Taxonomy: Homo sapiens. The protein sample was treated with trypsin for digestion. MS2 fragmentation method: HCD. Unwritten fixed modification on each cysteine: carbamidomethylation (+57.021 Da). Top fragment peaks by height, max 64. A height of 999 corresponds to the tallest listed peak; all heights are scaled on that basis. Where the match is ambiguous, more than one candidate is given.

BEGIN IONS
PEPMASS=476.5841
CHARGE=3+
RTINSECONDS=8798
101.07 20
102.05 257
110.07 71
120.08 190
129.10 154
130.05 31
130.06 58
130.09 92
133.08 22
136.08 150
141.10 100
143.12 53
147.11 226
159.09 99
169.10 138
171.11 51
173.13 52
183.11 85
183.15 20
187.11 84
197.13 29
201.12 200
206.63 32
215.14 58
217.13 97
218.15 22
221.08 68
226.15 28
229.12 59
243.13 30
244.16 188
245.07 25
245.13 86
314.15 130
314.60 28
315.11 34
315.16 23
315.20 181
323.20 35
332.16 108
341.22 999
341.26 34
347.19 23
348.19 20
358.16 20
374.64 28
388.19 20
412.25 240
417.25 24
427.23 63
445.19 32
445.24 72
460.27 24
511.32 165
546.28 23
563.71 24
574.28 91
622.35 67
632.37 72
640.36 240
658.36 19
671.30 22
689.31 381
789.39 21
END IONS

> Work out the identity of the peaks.
y1 (147.11) | y2 (244.16) | y3 (341.22) | y3(2+) (171.11) | y4 (412.25) | y4(2+) (206.63) | y5 (511.32) | y6 (640.36) | b2 (245.13) | b3 (332.16) | b4 (445.24) | b5 (574.28) | b6 (689.31) | y1-H2O (129.10) | y1-NH3 (130.09) | y2-H2O (226.15) | y3-H2O (323.20) | b3-H2O (314.15) | b4-H2O (427.23) | b6-H2O (671.30) | a2 (217.13) | a4 (417.25) | int(AP-CO) (141.10) | int(AP) (169.10) | int(SI-CO) (173.13) | int(SI-H2O) (183.11) | int(SI) (201.12) | int(IE-CO) (215.14) | int(VE) (229.12) | int(IE) (243.13) | int(ED) (245.07) | int(FSI) (348.19) | int(IED) (358.16) | imm(E) (102.05) | imm(F) (120.08)

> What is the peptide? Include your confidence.
1) PFSIEDVEVAPPK - very high

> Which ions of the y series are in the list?
y1, y2, y3, y4, y5 and y6.

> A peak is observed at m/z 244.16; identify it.
The annotation at m/z 244.16 is y2, which stands for the last 2 residues (PK), charge 1+.

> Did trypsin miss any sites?
Count: 0.